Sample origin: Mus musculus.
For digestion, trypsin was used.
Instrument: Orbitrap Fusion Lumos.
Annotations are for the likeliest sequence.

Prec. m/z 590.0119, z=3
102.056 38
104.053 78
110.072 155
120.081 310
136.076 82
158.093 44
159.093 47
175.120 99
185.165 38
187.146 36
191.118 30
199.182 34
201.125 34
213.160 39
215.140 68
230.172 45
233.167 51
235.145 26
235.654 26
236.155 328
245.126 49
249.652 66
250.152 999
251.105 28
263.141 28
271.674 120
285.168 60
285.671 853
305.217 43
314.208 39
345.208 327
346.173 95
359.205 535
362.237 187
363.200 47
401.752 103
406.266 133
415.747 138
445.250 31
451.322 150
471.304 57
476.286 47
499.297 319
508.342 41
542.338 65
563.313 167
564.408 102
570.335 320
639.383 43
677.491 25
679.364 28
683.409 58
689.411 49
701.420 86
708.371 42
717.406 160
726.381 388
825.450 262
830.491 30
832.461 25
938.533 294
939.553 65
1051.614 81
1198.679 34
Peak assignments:
- y1, 175.120
- y3, 363.200
- y4, 476.286
- y5, 563.313
- y6, 726.381
- y7, 825.450
- y8, 938.533
- y9, 1051.614
- y10, 1198.679
- b1, 362.237
- b2, 499.297
- b2++, 250.152
- b3, 570.335
- b3++, 285.671
- b4, 717.406
- b4++, 359.205
- b5, 830.491
- b5++, 415.747
- y1-NH3, 158.093
- y2-NH3, 245.126
- y3-NH3, 346.173
- y6-H2O, 708.371
- a2, 471.304
- a3, 542.338
- a4, 689.411
- int(LV-CO), 185.165
- int(IT-CO), 187.146
- int(SI), 201.125
- int(LV), 213.160
- int(IT), 215.140
- int(VY-CO), 235.145
- int(YS), 251.105
- int(VY), 263.141
- imm(H), 110.072
- imm(F), 120.081
- imm(Y), 136.076
- cleaved tag, 305.217
Match: [+304.2071]-GHAFILVYSITSR
Probability: 99%
Modified residues: a TMTpro tag on the N-terminus; Formula: C76[13C]7H131N19[15N]2O21; Monoisotopic mass: 1767.0004 Da; Explained intensity: 74%; Organism: Mus musculus; Neutral mass: 1767.014 Da; Residues whose order the peaks leave open: T11-S12